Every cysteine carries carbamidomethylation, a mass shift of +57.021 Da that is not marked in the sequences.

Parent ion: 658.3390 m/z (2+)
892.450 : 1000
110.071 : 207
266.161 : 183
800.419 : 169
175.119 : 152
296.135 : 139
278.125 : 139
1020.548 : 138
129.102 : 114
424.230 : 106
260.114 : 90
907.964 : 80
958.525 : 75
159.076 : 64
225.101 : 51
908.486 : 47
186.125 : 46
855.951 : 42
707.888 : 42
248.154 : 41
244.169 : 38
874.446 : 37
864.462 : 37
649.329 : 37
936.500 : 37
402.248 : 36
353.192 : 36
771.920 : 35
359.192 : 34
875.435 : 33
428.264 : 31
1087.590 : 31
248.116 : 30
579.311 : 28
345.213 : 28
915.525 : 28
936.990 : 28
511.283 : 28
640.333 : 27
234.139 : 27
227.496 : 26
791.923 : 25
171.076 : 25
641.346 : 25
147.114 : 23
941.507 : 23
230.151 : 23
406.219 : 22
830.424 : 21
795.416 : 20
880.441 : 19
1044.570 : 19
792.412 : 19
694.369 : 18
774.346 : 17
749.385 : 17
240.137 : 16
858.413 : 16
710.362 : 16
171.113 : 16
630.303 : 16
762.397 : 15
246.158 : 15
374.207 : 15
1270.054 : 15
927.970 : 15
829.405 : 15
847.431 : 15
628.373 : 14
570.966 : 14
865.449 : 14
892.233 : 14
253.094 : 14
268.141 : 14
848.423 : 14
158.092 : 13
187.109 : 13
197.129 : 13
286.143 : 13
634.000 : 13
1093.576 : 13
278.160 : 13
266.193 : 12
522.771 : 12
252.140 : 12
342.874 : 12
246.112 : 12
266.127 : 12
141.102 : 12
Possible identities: {"ASHKPTYENLR": "very likely"}
PTMs: none
Molecular formula: C57H90N18O18
Calculated mass: 1314.6680 Da
Error: -3.5 ppm
Explained intensity: 53%
Cleavages seen: 5 of 10
Protein: ADP-ribose glycohydrolase OARD1 (OARD1, Q1LZ74)
Protein positions: 87-97
Organism: Bos taurus
Order not fixed by the main ion series: A1-S2, P5-E8, N9-L10
Interpreted peaks: Imm-H = 110.071, y1-NH3 = 158.092, b2 = 159.076, y1 = 175.119, b5-H2O^2+ = 252.140, internal-HK = 266.161, a3 = 268.141, b3-H2O = 278.125, b3 = 296.135, internal-SHK = 353.192, y3 = 402.248, b4-H2O = 406.219, b4 = 424.230, y9^2+ = 579.311, y7-H2O = 874.446, y7 = 892.450, y8 = 1020.548

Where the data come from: Taxon: Bos taurus. Sample conditions: strain: Holstein; material: rumen epithelium. Enzyme: trypsin. Mass spectrometer: Q Exactive HF. Fragmentation method: HCD.